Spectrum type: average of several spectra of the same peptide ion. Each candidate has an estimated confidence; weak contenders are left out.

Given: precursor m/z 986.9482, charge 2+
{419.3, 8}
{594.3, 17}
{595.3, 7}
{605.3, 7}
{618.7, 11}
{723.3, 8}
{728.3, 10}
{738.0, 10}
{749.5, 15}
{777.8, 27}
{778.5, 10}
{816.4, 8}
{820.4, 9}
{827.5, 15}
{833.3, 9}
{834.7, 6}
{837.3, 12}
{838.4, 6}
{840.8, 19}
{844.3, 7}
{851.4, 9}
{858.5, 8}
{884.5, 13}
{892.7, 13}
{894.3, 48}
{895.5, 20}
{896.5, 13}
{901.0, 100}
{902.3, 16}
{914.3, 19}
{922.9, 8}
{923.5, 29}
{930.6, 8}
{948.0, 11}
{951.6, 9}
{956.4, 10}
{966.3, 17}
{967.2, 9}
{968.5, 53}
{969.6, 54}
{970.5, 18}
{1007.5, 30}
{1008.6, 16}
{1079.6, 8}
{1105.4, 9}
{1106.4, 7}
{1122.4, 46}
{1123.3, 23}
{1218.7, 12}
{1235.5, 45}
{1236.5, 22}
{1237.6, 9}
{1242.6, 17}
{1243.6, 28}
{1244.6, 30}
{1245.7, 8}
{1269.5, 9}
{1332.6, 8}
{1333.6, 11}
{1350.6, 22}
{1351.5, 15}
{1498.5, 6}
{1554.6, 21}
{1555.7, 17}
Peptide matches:
  GDFVGFDIDLGNEMC[Carbamidomethyl]KR | 99%
Modified residues: carbamidomethylation on C15
Chemical formula: C84H129N23O28S2
Monoisotopic mass: 1971.8819 Da
Share of listed intensity explained: 51%
From protein: Lysine/arginine/ornithine-binding periplasmic protein (argT, P09551)
Location: 46-62
Fragment assignments: y4+ = 594.3, y5+ = 723.3, y6+ = 837.3, y7+ = 894.3, y8+ = 1007.5, y9+ = 1122.4, y10+ = 1235.5, y11+ = 1350.6, y12++ = 749.5, y13+ = 1554.6, y13++ = 777.8, y14++ = 827.5, y15++ = 901.0, b8+ = 851.4, b9+ = 966.3, y9-NH3+ = 1105.4, b6-H2O+ = 605.3, b8-H2O+ = 833.3, y6+ iso1 = 838.4, b9+ iso1 = 967.2, y8+ iso1 = 1008.6, y9-NH3+ iso1 = 1106.4, y9+ iso1 = 1123.3, y10+ iso1 = 1236.5, y11+ iso1 = 1351.5, y13+ iso1 = 1555.7

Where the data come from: The biological source of the sample is Escherichia coli. These are CID spectra. Fragment m/z values are accurate only to about 0.5.